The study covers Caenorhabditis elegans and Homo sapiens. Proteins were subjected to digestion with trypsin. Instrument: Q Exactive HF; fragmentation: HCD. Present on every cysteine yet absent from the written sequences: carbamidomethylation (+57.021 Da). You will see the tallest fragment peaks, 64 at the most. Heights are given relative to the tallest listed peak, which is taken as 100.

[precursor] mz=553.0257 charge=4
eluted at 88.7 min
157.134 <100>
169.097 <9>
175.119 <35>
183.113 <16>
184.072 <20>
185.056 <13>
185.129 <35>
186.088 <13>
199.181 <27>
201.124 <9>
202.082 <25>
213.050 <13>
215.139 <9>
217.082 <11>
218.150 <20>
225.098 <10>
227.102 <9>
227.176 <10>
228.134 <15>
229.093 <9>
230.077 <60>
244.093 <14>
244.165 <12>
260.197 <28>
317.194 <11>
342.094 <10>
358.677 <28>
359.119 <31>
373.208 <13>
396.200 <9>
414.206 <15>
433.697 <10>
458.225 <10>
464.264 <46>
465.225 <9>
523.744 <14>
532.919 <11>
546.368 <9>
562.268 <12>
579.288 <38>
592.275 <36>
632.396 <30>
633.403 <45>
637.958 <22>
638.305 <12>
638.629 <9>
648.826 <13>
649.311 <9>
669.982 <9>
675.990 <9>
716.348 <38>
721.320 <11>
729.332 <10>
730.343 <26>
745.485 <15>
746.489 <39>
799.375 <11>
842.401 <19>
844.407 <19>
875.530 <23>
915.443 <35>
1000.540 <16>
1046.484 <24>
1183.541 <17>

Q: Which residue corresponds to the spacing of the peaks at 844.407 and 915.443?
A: Measured gap 71.036 versus residue mass 71.037: a match to alanine (A).

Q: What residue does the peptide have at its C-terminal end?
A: Arginine, i.e. R.

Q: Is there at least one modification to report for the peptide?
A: None to report.

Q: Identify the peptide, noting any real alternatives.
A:
  ALLNNSHYLHMAQHDFAAR, 99%

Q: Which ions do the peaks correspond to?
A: 175.119 is y1 | 317.194 is y3 | 464.264 is y4 | 579.288 is y5 | 716.348 is y6 | 358.677 is y6++ | 844.407 is y7 | 915.443 is y8 | 458.225 is y8++ | 1046.484 is y9 | 523.744 is y9++ | 1183.541 is y10 | 592.275 is y10++ | 730.343 is y12++ | 532.919 is y13+++ | 842.401 is y14++ | 637.958 is y16+++ | 185.129 is b2 | 562.268 is y5-NH3 | 157.134 is a2 | 184.072 is internal NS-H2O | 199.181 is internal LL-CO | 202.082 is internal NS | 225.098 is internal SH | 227.176 is internal LL | 228.134 is internal LN | 229.093 is internal NN

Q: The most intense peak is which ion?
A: The annotation at m/z 157.134 is a2, which stands for the first 2 residues (AL), charge 1+, minus CO.

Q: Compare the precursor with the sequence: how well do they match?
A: By calculation the m/z is 553.0234, which means an error of +4.1 ppm.

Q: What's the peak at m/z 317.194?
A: The peak at m/z 317.194 is assigned to y3, which represents the last 3 residues (AAR), charge 1+.